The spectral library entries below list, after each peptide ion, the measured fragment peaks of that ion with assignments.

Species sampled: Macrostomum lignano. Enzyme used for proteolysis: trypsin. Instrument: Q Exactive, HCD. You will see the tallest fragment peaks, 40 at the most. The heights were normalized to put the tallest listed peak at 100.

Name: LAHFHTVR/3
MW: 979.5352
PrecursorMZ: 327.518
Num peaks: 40
102.0553 8
110.0715 100 Imm-H
115.0868 10
120.0809 28 Imm-F
129.1023 41
130.0863 20
136.0756 15
136.0868 11
147.1127 30
157.1335 17 a2
166.0610 20
173.1283 9
174.9921 17
175.1188 49 y1
178.0531 28
181.1082 24 internal-AH-CO
183.1491 15
185.1647 8
192.0766 25
197.6028 9
209.1031 73 internal-AH
210.0252 9
211.1439 9
246.1809 11
251.1501 11
257.1394 22 internal-HF-CO
260.1414 11
274.1871 8 y2
285.1342 29 internal-HF
297.6441 11
321.1302 9
322.1871 12 b3
356.1711 12 internal-AHF
375.2346 26 y3
398.7137 19 y6^2
412.1393 15
434.2305 8 y7^2
494.2833 8 y4-H2O
512.2936 38 y4
659.3616 54 y5
Conf.: 99%

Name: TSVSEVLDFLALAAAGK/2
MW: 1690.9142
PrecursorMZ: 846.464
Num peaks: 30
102.0552 7 Imm-E
120.0809 6 Imm-F
161.0918 18 a2
171.0764 21 b2-H2O
178.0531 18
187.1075 6 y2-NH3
189.0868 38 b2
204.1339 23 y2
210.0253 18
217.0817 21 internal-SE
270.1446 40 b3-H2O
275.1712 24 y3
316.1498 31 internal-VSE
346.2080 24 y4
357.1768 10 b4-H2O
375.1873 11 b4
417.2446 35 y5
447.2222 13 internal-DFLA
468.2078 14
486.2184 19 b5-H2O
530.3284 12 y6
560.3052 10
601.3657 16 y7
635.3839 40
652.4103 100
714.4498 14 y8
861.5161 16 y9
976.5423 26 y10
1089.6293 34 y11
1404.7650 10 y14
Conf.: 99%

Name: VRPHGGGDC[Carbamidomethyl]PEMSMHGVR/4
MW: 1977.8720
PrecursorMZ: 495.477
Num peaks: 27
104.0536 24 Imm-M
110.0718 70 Imm-H
133.0435 42 Imm-C(cam)
175.1192 12 y1
199.1083 18 internal-PE-CO
227.1031 53 internal-PE
231.6513 86
234.6377 16 y4^2
239.1504 47 b2-NH3
245.6490 14 b4^2
256.1765 22 b2
331.2089 60 y3
388.6943 58 b8^2
397.2072 23
423.2038 25
454.7119 42
468.2677 59 y4
468.7090 52 b9^2
490.2903 22 b4
573.1269 14
581.7563 42 b11^2
599.3101 23 y5
686.3387 100 y6
750.2509 30
776.3809 42 b8
817.3818 57 y7
946.4321 15 y8
Conf.: 99%